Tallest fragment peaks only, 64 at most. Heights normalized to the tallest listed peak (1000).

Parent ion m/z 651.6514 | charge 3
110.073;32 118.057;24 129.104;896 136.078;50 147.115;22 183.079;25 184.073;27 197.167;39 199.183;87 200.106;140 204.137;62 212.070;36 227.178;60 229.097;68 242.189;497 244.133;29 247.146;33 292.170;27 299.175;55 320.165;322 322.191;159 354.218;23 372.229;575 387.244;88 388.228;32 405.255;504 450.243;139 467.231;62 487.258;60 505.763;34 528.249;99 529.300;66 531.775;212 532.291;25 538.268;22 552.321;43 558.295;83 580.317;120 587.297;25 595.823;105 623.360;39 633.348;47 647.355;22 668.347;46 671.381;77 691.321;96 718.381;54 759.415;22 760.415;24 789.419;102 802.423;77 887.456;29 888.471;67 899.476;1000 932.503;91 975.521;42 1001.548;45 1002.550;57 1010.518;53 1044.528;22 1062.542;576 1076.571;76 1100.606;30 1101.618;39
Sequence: NNTSNSPVEPHELPDFR
Assignment confidence: 90%
Elemental formula: C83H125N25O30 | Calculated monoisotopic mass: 1951.9024 Da | Precursor error: +15.3 ppm | Bonds covered: 5 of 16 | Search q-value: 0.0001 | Protein match: Histidine phosphatase family protein (C122C_0215, A0A9Q3XSQ4) | Protein positions: 70-86 | Protein's organism: Leuconostoc gasicomitatum | Precursor neutral mass: 1951.932 Da | Residues the ladder does not order: T3-S6, P7-E9, P10-E12, L13-D15, F16-R17
Explained peaks: 322.191 = y2; 647.355 = y5; 1010.518 = y8; 505.763 = y8 2+; 668.347 = y11 2+; 229.097 = b2; 212.070 = b2-NH3; 110.073 = imm(H)
Probably co-isolated: IKYPMLADPAGK (2+, m/z 652.37): 147.115 = y1; 204.137 = y2; 242.189 = b2; 372.229 = y4; 405.255 = b3; 487.258 = y5; 558.295 = y6; 633.348 = b5; 671.381 = y7; 802.423 = y8; 899.476 = y9; 932.503 = b8; 1062.542 = y10

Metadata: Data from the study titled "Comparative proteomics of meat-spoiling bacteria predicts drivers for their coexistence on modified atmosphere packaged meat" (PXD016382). Sample conditions: material: bacterial cells; medium: meat simulation medium; time: exponential growth phase. The peptides result from digestion with trypsin. Precursors were fragmented using HCD; instrument: Q Exactive HF-X.